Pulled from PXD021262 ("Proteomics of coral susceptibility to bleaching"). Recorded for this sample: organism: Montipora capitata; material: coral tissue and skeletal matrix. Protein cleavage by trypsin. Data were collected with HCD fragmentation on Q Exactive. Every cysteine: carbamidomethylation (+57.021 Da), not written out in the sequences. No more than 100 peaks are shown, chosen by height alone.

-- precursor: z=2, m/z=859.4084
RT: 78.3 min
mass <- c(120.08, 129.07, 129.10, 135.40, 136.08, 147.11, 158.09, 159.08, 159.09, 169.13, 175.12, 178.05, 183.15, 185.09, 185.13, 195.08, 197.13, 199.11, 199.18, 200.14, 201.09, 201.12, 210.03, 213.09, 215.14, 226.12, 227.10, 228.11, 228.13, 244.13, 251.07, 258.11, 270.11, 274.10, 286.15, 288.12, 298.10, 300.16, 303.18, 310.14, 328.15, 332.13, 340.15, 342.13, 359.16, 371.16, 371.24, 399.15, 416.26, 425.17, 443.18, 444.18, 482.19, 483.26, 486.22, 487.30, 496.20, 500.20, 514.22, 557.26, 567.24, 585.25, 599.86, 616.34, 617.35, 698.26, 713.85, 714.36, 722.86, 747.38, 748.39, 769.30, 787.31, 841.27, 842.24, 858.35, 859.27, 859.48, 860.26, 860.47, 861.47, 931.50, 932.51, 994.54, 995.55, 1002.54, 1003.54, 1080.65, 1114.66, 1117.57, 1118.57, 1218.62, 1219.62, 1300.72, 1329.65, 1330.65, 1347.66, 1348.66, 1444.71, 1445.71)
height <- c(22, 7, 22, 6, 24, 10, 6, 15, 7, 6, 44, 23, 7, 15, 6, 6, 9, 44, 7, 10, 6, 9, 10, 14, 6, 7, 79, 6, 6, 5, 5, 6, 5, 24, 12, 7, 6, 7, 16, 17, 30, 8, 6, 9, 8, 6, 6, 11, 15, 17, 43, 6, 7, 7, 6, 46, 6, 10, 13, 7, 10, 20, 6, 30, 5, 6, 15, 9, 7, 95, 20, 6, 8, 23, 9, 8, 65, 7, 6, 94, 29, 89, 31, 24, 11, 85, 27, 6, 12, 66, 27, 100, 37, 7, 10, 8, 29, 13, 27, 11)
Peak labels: no assignments
Sequence: unidentified